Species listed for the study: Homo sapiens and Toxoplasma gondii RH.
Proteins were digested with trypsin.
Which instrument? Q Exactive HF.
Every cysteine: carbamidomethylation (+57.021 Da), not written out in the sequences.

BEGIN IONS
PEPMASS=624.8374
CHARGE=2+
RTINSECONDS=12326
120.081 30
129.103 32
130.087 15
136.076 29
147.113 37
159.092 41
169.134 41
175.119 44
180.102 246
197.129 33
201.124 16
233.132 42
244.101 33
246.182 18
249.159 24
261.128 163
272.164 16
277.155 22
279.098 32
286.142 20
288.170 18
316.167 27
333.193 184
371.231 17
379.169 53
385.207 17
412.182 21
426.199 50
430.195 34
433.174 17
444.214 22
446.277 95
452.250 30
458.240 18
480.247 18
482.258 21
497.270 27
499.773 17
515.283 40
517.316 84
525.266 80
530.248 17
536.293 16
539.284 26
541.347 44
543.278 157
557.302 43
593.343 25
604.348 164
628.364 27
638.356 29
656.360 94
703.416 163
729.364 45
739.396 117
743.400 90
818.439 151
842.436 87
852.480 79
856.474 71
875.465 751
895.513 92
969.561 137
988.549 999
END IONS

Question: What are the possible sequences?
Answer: {"LM[Oxidation]LGDVSALWK": "secure, 99%"}

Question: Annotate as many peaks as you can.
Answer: y1 147.113, y2 333.193, y3 446.277, y4 517.316, y5 604.348, y6 703.416, y7 818.439, y8 875.465, y9 988.549, b2 261.128, y1-H2O 129.103, y1-NH3 130.087, y2-NH3 316.167, b2-CH4SO 197.129, b8-CH4SO 739.396, b9-CH4SO 852.480, a2 233.132, internal SAL 272.164, internal LGD 286.142, internal VSAL 371.231, internal LGDV 385.207, internal M[Oxidation]LGD 433.174, internal SALW 458.240, Imm-W 159.092

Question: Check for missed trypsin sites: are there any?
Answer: It has none.

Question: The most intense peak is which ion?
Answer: The ion observed at m/z 988.549 is y9. It represents the last 9 residues (LGDVSALWK), charge 1+.